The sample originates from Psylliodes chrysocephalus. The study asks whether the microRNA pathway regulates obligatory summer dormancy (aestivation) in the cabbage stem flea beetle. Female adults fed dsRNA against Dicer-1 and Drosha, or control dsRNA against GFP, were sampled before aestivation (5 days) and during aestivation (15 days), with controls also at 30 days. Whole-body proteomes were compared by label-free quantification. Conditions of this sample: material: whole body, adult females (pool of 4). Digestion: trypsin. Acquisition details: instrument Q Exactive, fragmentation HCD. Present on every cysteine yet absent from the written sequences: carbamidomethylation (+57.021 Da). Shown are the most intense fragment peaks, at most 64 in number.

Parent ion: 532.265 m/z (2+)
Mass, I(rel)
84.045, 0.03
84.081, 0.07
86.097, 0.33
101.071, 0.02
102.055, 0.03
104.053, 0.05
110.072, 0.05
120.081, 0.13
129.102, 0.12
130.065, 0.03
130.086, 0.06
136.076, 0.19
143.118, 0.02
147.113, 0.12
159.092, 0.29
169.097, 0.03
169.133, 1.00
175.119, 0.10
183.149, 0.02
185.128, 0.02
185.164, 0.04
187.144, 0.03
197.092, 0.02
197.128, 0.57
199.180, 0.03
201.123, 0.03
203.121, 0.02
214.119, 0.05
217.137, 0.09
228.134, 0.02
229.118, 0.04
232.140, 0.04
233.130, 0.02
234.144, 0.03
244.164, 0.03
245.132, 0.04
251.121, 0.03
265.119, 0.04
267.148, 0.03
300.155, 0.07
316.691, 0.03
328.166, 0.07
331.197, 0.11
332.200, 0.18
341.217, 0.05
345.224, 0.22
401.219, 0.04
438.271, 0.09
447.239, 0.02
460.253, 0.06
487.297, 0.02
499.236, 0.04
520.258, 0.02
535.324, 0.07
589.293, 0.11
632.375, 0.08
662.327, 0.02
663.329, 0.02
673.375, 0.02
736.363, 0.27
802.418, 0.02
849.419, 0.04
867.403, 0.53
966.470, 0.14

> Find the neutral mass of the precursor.
1062.515 Da [(m/z − 1.00728) × 2].

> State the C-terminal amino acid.
Arginine [R].

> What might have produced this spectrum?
{"PVMFEDIGR": "very high"}

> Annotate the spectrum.
imm E-H2O (84.045), imm L/I (86.097), imm E (102.055), imm M (104.053), imm F (120.081), a_2 (169.133), y_1 (175.119), b_2 (197.128), internal DI-CO (201.123), internal DI (229.118), y_2 (232.140), b_3 (328.166), y_3 (345.224), y_4 (460.253), y_5 (589.293), y_6 (736.363), y_7 (867.403), y_8 (966.470)

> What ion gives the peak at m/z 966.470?
The signal at m/z 966.470 is annotated y_8: the last 8 residues (VMFEDIGR), charge 1+.

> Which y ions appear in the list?
y1, y2, y3, y4, y5, y6, y7 and y8.

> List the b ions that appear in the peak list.
b2 and b3.